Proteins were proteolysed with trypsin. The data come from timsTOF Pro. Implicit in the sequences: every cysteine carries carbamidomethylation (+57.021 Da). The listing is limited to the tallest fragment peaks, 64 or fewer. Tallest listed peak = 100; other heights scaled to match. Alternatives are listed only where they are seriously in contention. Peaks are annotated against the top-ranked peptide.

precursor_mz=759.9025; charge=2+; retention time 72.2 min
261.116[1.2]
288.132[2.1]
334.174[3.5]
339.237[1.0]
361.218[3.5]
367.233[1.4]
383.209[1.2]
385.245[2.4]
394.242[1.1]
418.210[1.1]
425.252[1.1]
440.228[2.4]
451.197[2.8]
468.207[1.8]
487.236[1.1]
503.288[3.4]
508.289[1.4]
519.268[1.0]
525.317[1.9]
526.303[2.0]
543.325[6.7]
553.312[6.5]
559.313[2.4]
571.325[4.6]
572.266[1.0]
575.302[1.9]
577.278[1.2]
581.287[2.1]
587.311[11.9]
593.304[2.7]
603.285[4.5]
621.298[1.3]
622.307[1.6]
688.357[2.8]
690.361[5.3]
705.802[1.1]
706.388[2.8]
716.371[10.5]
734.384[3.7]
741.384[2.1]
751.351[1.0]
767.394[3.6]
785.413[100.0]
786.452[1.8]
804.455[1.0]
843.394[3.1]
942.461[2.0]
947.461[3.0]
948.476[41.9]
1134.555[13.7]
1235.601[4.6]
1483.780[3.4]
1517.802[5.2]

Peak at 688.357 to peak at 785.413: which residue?
It works out to 97.056, which fits proline (P) (residue mass 97.053).

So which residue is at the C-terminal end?
It is arginine (R).

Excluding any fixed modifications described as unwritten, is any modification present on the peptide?
No, there is none to report.

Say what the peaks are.
y3 +SVR: 361.218
y5 +PE: 587.311
y6 +T: 688.357
y7 +P: 785.413
y8 +Y: 948.476
y9 +W: 1134.555
y10 +T: 1235.601
b4: 385.245
b5 +W: 571.325
b6 +Y: 734.384
b4-H2O: 367.233
b5-H2O: 553.312
b6-H2O: 716.371
a5: 543.325
a6: 706.388
int TW: 288.132
int TWY: 451.197

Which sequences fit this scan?
LGLTWYPTPESVR
How sure: very strong